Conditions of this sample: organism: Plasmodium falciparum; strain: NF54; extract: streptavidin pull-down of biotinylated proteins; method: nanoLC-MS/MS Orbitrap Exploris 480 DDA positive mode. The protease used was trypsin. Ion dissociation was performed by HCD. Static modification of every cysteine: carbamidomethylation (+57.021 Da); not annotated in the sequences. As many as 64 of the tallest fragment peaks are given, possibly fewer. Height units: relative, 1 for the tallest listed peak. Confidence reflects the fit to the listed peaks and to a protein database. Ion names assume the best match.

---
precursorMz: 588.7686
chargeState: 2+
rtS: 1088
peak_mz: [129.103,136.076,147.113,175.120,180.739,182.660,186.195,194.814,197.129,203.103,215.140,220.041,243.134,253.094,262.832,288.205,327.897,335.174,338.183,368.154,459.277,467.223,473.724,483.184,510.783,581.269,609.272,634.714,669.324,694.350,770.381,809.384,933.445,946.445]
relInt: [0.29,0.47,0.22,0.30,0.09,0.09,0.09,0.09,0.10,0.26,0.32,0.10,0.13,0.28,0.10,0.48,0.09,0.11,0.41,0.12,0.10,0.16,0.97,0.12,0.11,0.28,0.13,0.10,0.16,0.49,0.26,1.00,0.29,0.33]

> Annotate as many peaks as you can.
136.076 → imm(Y)
175.120 → y1
203.103 → a2
253.094 → internal HD
338.183 → y2
368.154 → b3
467.223 → y3
473.724 → y7++
483.184 → b4
581.269 → y4
694.350 → y5
809.384 → y6
946.445 → y7

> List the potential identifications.
TEHDINEYR (prob. 99%)

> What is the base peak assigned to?
The peak at m/z 809.384 is the ion y6, which here means the last 6 residues (DINEYR), charge 1+.

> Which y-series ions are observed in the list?
y1, y2, y3, y4, y5, y6 and y7.